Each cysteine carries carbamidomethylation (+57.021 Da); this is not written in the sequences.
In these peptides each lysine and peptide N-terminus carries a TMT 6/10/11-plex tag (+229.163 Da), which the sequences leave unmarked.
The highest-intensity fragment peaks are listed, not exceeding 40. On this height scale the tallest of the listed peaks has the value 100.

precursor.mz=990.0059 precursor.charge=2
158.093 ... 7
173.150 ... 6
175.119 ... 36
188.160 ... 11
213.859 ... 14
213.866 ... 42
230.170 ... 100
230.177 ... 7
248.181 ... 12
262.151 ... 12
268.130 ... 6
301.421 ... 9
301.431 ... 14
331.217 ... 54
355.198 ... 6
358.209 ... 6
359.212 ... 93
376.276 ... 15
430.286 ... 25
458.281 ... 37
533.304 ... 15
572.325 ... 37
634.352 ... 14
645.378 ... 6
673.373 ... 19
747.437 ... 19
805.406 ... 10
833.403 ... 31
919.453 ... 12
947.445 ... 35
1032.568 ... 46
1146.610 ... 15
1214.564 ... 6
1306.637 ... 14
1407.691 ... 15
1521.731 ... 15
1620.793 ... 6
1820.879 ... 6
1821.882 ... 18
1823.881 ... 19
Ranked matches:
  EVNTCNPSTITGTLSR | near certain
Modified residues: only the fixed ones | Molecular formula: C78[13C]4H140N23[15N]O30S | Protein match: Adhesion G protein-coupled receptor B2 (Adgrb2, Q8CGM1) | Position in protein: 1252-1267 | Neutral mass: 1977.997 Da | Residues whose order the peaks leave open: P7-T9, G12-L14
Peak identities:
158.093	y1-NH3+
175.119	y1+
230.170	intact tag
262.151	y2+
331.217	a1+
358.209	y3-NH3+
359.212	b1+
430.286	a2+
458.281	b2+
533.304	y5+
572.325	b3+
634.352	y6+
645.378	a4+
673.373	b4+
747.437	y7+
805.406	a5+
833.403	b5+
919.453	a6+
947.445	b6+
1032.568	y10+
1146.610	y11+
1214.564	b9-H2O+
1306.637	y12+
1407.691	y13+
1521.731	y14+
1620.793	y15+

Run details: The analysed material came from Mus musculus. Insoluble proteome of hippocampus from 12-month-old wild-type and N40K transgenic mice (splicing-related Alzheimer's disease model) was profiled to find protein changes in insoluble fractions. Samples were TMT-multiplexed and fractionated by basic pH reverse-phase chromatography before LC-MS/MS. Sample conditions: run type: fraction series; material: hippocampus; time: 12 months of age; extract: RIPA-insoluble fraction (8 M urea, 2% SDS); tmt mix: wild type and N40K transgenic; fraction: 34. The digest was prepared with trypsin. How were the spectra acquired? On Q Exactive HF, using HCD.